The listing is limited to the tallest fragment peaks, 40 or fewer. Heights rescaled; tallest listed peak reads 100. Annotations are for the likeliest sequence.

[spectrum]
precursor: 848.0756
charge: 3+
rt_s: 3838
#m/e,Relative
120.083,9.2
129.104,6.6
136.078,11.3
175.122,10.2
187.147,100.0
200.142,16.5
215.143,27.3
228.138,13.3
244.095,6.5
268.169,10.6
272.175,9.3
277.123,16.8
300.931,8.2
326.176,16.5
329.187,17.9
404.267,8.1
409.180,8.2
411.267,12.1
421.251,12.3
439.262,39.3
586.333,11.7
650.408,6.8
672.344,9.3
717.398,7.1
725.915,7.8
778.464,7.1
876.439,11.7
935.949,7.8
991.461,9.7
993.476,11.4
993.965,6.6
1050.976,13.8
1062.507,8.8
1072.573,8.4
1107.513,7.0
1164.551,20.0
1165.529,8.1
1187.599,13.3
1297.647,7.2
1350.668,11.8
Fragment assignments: 175.122 (y1 +R) | 404.267 (y3 +TK) | 650.408 (y5 +FV) | 778.464 (y6 +Q) | 1072.573 (y8 +MY) | 1187.599 (y9 +D) | 1350.668 (y10 +Y) | 935.949 (y14^2) | 993.476 (y15^2 +D) | 1050.976 (y16^2 +D) | 1107.513 (y17^2 +L) | 1164.551 (y18^2 +N) | 215.143 (b2 +TI) | 329.187 (b3 +N) | 187.147 (a2) | 200.142 (internal IN-28) | 228.138 (internal IN) | 120.083 (imm(F)) | 136.078 (imm(Y))
Possible peptides:
1) TINLDDYEDLYDMYQFVTKR (prob. 99%)
Modified residues: none; Elemental formula: C114H168N26O38S; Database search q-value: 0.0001; Species: Brochothrix thermosphacta; Neutral mass: 2541.205 Da; Stretches of unproven order: T1-I2, Y7-L10, M13-Y14, F16-V17, T18-K19

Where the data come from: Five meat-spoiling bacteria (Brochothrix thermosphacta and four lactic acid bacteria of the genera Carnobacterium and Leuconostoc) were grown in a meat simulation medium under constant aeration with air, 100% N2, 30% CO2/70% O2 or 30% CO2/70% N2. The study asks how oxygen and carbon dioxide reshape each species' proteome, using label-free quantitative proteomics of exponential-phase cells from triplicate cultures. Experimental condition: material: bacterial cells; medium: meat simulation medium; time: exponential growth phase. Cleaved with trypsin. The peptide ions were fragmented by HCD; the mass spectrometer was Q Exactive HF-X.